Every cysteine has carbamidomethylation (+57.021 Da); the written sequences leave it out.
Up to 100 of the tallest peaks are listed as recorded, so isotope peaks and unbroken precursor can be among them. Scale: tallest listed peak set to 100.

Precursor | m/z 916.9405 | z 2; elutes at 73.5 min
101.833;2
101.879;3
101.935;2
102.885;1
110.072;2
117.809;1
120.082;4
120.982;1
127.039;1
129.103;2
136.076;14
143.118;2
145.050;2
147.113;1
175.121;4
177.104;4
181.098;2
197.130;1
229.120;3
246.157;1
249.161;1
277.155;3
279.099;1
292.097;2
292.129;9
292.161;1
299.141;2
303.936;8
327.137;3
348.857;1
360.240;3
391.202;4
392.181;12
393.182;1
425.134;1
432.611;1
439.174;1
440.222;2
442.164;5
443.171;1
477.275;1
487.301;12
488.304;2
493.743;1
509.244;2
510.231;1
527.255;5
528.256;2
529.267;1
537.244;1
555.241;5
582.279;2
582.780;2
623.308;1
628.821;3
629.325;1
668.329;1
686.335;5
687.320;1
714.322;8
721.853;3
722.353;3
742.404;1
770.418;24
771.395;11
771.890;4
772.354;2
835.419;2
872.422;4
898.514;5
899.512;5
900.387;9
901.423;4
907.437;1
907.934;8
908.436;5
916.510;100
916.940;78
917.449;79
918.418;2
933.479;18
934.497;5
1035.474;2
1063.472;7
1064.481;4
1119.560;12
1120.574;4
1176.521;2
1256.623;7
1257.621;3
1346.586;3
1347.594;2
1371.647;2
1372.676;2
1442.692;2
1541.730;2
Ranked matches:
  YQVADHWYPADLQAR, 0.99
Modified residues: none | Elemental formula: C84H117N23O24 | Calculated mass: 1831.8642 Da | Precursor error: +1.2 ppm | Share of listed intensity explained: 60% | Bond coverage: 11 of 14 | Protein's organism: Mus musculus | Precursor neutral mass: 1831.866 Da | Order taken from the database: P9-D11, L12-Q13
Peaks accounted for:
175.12  y1
246.16  y2
487.30  y4
770.42  y7
933.48  y8
1119.56  y9
1256.62  y10
628.82  y10^2
1371.65  y11
686.34  y11^2
1442.69  y12
721.85  y12^2
1541.73  y13
771.40  y13^2
835.42  y14^2
292.13  b2
391.20  b3
714.32  b6
900.39  b7
1063.47  b8
1346.59  b11
1035.47  a8
907.93  precursor-H2O^2
916.94  precursor^2
229.12  internal DL
439.17  internal DHW
110.07  immonium H
136.08  immonium Y
488.30  y4+i
629.33  y10^2+i
722.35  y12^2+i
771.89  y13^2+i
908.44  precursor-H2O^2+i
917.45  precursor^2+i
1064.48  b8+i
1257.62  y10+i
1347.59  b11+i

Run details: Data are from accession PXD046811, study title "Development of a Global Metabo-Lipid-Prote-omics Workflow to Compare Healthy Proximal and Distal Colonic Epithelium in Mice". The origin of the sample is Mus musculus. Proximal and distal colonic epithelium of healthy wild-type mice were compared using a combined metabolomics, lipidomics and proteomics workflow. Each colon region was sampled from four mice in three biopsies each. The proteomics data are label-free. Cleaved with trypsin. Spectra from Q Exactive HF-X, fragmentation method HCD.